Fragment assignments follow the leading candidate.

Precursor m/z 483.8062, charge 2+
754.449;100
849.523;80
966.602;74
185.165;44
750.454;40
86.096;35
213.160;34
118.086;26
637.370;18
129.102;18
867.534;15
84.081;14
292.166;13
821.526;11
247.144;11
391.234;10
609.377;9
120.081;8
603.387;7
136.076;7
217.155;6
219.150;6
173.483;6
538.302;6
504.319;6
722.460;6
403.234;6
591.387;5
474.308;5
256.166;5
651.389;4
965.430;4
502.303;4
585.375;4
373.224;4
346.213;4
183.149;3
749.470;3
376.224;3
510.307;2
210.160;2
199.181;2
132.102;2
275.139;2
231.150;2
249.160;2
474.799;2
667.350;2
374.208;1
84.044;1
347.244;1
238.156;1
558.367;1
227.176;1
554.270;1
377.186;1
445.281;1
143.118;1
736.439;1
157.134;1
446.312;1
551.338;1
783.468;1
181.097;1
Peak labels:
118.086	y1
217.155	y2
591.387	y5
754.449	y6
867.534	y7
213.160	b2
376.224	b3
504.319	b4
603.387	b5
750.454	b6
849.523	b7
346.213	y3-H2O
445.281	y4-H2O
585.375	b5-H2O
185.165	a2
722.460	a6
821.526	a7
474.799	precursor-H2O 2+
966.602	precursor
219.150	VF-CO internal
247.144	VF internal
292.166	YK internal
391.234	YKV internal
474.308	KVFV internal
538.302	YKVF internal
84.081	imm K-NH3
86.096	imm L/I
120.081	imm F
136.076	imm Y
Possible peptides:
1. VLYKVFVV, near certain
Modified residues: none; Monoisotopic mass: 965.5950 Da; Matched intensity: 83%; Bond coverage: 7 of 7; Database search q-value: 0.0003; Species: Homo sapiens; Observed mass: 965.598 Da; Order not fixed by the main ion series: none

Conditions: The sample is from Homo sapiens. Recorded for this sample: run type: fraction series; strain: SK-N-MC expressing HLA-A*02:01; material: cells; health: Ewing sarcoma; treatment: untreated; extract: HLA class I peptides (bb7.2 immunoprecipitation); fraction: 10. Prep note: protease digestion skipped. Instrument of acquisition: Orbitrap Fusion.